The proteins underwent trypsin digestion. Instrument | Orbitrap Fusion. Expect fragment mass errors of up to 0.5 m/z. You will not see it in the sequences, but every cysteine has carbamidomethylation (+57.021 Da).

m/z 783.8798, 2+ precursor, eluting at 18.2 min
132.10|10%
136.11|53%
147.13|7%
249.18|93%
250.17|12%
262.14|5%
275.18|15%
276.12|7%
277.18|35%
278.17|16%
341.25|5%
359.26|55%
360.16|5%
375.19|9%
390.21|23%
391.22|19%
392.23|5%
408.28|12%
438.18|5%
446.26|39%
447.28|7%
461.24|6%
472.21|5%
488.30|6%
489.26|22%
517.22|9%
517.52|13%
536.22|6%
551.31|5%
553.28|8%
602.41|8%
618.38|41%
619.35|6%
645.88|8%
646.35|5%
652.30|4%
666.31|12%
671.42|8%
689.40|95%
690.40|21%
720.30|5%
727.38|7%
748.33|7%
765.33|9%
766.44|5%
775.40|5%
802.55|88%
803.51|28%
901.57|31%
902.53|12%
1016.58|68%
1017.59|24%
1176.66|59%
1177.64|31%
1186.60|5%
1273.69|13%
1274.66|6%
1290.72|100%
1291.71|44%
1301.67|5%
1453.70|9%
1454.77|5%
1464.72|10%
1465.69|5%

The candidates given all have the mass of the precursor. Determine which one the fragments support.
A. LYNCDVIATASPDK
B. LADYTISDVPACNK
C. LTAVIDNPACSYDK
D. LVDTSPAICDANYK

The answer is A, LYNCDVIATASPDK. Matched fragment ions of the b and y series: 20 for A, 4 for B, 4 for C and 3 for D.

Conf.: very strong, 99%
Fragment annotation: imm Y (136.11); y1 (147.13); a2 (249.18); y2 (262.14); b2 (277.18); y3-H2O (341.25); y3 (359.26); y3 13C (360.16); b3 (391.22); b3 13C (392.23); y4 (446.26); y4 13C (447.28); y5 (517.52); b4 (551.31); y6 (618.38); y6 13C (619.35); y12^2+ (645.88); b5 (666.31); y7-H2O (671.42); y7 (689.40); y7 13C (690.40); y13^2+ (727.38); b6-NH3 (748.33); b6 (765.33); b6 13C (766.44); y8 (802.55); y8 13C (803.51); y9 (901.57); y9 13C (902.53); y10 (1016.58); y10 13C (1017.59); y11 (1176.66); y11 13C (1177.64); y12-NH3 (1273.69); y12-NH3 13C (1274.66); y12 (1290.72); y12 13C (1291.71); y13 (1453.70); y13 13C (1454.77)